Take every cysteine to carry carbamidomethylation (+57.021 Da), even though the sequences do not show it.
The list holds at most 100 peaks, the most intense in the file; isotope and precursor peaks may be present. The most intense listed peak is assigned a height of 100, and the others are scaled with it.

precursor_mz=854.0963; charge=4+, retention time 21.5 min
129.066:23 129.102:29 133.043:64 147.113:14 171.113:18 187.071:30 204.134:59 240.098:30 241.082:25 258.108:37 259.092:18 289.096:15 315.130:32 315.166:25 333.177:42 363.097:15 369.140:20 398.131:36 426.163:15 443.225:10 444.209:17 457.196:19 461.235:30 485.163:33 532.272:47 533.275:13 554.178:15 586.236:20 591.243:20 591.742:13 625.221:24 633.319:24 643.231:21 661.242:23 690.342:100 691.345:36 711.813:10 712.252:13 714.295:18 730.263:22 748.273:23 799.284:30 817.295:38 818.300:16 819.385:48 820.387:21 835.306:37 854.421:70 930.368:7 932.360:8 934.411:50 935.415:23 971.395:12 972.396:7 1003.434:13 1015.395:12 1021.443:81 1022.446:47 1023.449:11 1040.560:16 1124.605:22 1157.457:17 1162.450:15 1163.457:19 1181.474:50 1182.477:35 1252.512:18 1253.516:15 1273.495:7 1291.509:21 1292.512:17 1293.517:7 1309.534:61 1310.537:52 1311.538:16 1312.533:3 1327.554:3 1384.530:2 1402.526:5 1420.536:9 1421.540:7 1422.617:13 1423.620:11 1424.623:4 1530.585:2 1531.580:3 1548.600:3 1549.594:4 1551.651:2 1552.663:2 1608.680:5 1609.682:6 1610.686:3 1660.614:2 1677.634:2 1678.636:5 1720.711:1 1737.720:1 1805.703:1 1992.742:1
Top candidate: EGGGDSSASSPTEEEQEQGEIGACSDEGTAQEGK (0.99)
Modifications: only the fixed ones | Molecular formula: C131H205N39O66S | Monoisotopic mass: 3412.3605 Da | Precursor error: -1.3 ppm | Intensity explained: 84% | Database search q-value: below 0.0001 | Taxon: Homo sapiens
What each peak is:
mz,ion
129.066,internal GA
129.102,y1-18
133.043,imm. C(cam)
147.113,y1
171.113,internal IG
187.071,b2
204.134,y2
240.098,internal EQ-18
241.082,internal EE-18
258.108,internal EQ
259.092,internal EE
289.096,internal GAC
315.130,internal EQG
315.166,y3-18
333.177,y3
363.097,internal CSD
398.131,b5-18
443.225,y4-18
444.209,y4-17
457.196,internal PTEE
461.235,y4
485.163,b6-18
532.272,y5
533.275,y5 M+1
586.236,internal PTEEE
591.243,y11^2+
591.742,y11^2+ M+1
633.319,y6
643.231,b8-18
661.242,b8
690.342,y7
691.345,y7 M+1
711.813,y14^2+
714.295,internal PTEEEQ
730.263,b9-18
748.273,b9
817.295,b10-18
818.300,b10-18 M+1
819.385,y8
820.387,y8 M+1
835.306,b10
932.360,b11
934.411,y9
935.415,y9 M+1
1003.434,y10-18
1015.395,b12-18
1021.443,y10
1022.446,y10 M+1
1023.449,y10 M+2
1162.450,b13
1163.457,y11-18
1181.474,y11
1182.477,y11 M+1
1252.512,y12
1253.516,y12 M+1
1309.534,y13
1310.537,y13 M+1
1311.538,y13 M+2
1312.533,y13 M+3
1402.526,b15-18
1420.536,b15
1421.540,b15 M+1
1422.617,y14
1423.620,y14 M+1
1424.623,y14 M+2
1530.585,b16-18
1531.580,b16-18 M+1
1548.600,b16
1549.594,b16 M+1
1551.651,y15
1552.663,y15 M+1
1608.680,y16
1609.682,y16 M+1
1610.686,y16 M+2
1660.614,b17-17
1677.634,b17
1678.636,b17 M+1
1805.703,b18

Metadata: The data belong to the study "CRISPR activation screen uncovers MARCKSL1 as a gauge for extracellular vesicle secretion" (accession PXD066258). The specimen is from Homo sapiens. Proteolytic enzyme: trypsin. Fragment ions were generated by HCD.